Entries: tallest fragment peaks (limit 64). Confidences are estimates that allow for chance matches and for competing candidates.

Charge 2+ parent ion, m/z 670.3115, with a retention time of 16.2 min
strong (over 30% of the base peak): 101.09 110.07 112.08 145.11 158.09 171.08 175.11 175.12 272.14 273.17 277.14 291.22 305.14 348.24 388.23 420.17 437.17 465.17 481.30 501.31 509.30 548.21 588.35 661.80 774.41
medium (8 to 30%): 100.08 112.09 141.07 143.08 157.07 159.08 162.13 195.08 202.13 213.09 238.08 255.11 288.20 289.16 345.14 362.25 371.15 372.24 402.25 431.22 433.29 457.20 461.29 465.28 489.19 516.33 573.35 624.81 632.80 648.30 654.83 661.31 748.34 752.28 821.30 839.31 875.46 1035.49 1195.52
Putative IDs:
* [+144.1021]-C[+57.0215]C[+57.0215]TE[+57.0215]SLVNR (confidence 90%)
Formula: C49[13C]3H90N17[15N]O19S2 | Monoisotopic mass: 1338.6142 Da | Bond coverage: 8 of 8 | Precursor neutral mass: 1338.608 Da | Order not fixed by the main ion series: none
Fragment assignments: Imm-R-NH3 112.09 | intact tag 145.11 | y1-NH3 158.09 | y1 175.12 | y2-NH3 272.14 | a1 277.14 | y2 289.16 | b1 305.14 | y3 388.23 | a2 437.17 | b2 465.17 | y4 501.31 | b3-H2O 548.21 | y5 588.35 | precursor-H2O(2+) 661.31 | precursor-NH3(2+) 661.80 | b4 752.28 | y6 774.41 | b5-H2O 821.30 | b5 839.31 | y7 875.46 | y8 1035.49

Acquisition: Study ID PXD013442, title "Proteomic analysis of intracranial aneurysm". The sample was prepared from Homo sapiens. Conditions of this sample: material: brain vessel tissue; groups in itraq mix: control and three intracranial aneurysm subgroups (pooled). Proteins were digested with trypsin. Instrument: LTQ Orbitrap; fragmentation: HCD.